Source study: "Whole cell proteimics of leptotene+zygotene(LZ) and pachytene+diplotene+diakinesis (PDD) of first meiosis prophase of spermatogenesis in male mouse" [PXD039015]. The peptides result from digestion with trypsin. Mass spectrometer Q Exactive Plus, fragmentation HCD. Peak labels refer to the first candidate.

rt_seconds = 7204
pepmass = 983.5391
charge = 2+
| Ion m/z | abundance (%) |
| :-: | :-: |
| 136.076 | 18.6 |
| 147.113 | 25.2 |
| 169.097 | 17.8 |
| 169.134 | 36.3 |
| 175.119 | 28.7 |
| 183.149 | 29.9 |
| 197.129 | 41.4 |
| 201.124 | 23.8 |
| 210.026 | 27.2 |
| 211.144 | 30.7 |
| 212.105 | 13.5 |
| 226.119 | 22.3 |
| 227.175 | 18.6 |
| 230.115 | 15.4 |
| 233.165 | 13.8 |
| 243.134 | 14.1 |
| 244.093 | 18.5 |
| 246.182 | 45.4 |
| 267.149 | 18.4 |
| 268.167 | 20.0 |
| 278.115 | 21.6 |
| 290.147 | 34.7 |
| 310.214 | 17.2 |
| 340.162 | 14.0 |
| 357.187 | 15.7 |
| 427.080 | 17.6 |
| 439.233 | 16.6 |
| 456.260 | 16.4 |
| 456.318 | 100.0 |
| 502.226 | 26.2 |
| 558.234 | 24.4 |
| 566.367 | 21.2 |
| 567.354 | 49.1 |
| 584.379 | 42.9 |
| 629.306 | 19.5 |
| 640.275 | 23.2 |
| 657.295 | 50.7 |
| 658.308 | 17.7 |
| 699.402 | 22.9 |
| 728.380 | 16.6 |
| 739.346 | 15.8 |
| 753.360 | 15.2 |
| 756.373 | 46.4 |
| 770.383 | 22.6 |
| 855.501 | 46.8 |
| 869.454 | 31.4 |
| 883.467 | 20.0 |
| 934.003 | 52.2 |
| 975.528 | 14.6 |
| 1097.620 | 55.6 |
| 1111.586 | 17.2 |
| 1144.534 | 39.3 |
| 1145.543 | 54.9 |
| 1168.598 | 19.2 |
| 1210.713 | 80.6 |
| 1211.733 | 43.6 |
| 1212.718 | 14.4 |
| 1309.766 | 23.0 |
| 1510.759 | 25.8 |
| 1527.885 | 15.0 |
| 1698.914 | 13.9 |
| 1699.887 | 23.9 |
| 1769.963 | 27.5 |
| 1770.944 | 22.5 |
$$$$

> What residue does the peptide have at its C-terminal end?
Lysine, i.e. K.

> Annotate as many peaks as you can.
- y1, 147.113
- int. PA, 169.097
- a2, 169.134
- int. PI-28, 183.149
- b2, 197.129
- int. PI, 211.144
- int. QP, 226.119
- int. LI, 227.175
- int. IE, 243.134
- int. DQ, 244.093
- y2, 246.182
- b3, 268.167
- int. PIV, 310.214
- int. PAGN, 340.162
- b5, 439.233
- y4, 456.318
- int. PAGNW(diox), 558.234
- y5-17, 567.354
- y5, 584.379
- a6, 629.306
- b6-17, 640.275
- b6, 657.295
- y6, 699.402
- b7-17, 739.346
- b7, 756.373
- y8, 855.501
- b8, 869.454
- y17^2, 934.003
- y10, 1097.620
- b10, 1111.586
- b11, 1168.598
- y11, 1210.713
- y12, 1309.766
- b14, 1510.759
- y15, 1698.914
- y16, 1769.963

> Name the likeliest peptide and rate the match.
- VPAGNW(diox)VLIEGVDQPIVK (prob. 90%)

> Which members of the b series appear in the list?
b2, b3, b5, b6, b7, b8, b10, b11 and b14.